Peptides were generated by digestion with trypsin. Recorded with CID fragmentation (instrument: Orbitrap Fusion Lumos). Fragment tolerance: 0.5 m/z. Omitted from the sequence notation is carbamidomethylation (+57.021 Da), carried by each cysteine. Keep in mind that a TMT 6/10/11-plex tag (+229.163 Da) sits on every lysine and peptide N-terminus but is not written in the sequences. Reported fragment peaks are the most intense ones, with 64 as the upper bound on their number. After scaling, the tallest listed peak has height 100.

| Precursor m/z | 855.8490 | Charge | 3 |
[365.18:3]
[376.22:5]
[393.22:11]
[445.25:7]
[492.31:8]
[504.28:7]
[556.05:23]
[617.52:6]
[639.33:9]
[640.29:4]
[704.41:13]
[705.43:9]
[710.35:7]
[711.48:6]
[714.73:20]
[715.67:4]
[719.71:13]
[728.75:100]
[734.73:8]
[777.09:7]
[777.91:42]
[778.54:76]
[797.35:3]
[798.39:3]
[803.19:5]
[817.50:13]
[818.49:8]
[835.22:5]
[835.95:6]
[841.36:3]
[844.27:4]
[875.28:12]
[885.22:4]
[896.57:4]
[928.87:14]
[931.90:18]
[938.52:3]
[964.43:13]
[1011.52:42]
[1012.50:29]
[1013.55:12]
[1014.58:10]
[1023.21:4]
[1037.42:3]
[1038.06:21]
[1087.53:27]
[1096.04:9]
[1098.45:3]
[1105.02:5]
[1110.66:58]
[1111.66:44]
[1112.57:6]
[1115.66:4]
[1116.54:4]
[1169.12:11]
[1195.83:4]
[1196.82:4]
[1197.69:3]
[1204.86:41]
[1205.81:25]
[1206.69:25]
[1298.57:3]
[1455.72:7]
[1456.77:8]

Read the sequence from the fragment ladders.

Given a precursor m/z of 855.8490 and a charge of 3+, the neutral mass equals 2564.525 Da.

y ions read from the C-terminal end; the starting point is water plus a proton (19.018):
y1 376.22: +357.20 = K(+229.16)
y2 504.28: +128.06 = Q
y3 617.52: +113.24 = L/I
y4 704.41: +86.89 = S
y5 817.50: +113.09 = L/I
y 1110.66: +293.16 = a gap that may be H + R (this step gives no order)
End of the y ladder to MH+: 1454.87 = an unresolved gap

b ladder (N-terminus first), start = proton (1.007):
b1 393.22: +392.21 = Y with the terminal +229.16
b2 492.31: +99.09 = V
b3 639.33: +147.02 = F
b4 710.35: +71.02 = A
b5 797.35: +87.00 = S
b6 896.57: +99.22 = V
b7 1011.52: +114.95 = D
b8 1098.45: +86.93 = S
b9 1455.72: +357.27 = K(+229.16)

Sequence with mass gaps: YVFASVDSK{293.16}LSLQK. Leu and Ile weigh the same, so both are written L.

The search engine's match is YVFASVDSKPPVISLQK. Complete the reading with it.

293.16 = PPV (calculated 293.174)
The peptide's calculated mass is 2564.519 Da.

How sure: near certain
Peak labels:
* 365.18 = a1
* 376.22 = y1
* 393.22 = b1
* 492.31 = b2
* 504.28 = y2
* 556.05 = y8^2
* 617.52 = y3
* 639.33 = b3
* 640.29 = b3 isotope
* 704.41 = y4
* 710.35 = b4
* 728.75 = b9^2
* 734.73 = y9^2
* 777.09 = b10^2
* 777.91 = y10^2
* 797.35 = b5
* 817.50 = y5
* 818.49 = y5 isotope
* 835.95 = y11^2
* 875.28 = b12^2
* 885.22 = y12^2
* 896.57 = b6
* 928.87 = y13^2
* 931.90 = b13^2
* 964.43 = y14^2
* 1011.52 = b7
* 1012.50 = b7 isotope
* 1038.06 = y15^2
* 1096.04 = b16^2
* 1098.45 = b8
* 1110.66 = y8
* 1111.66 = y8 isotope
* 1455.72 = b9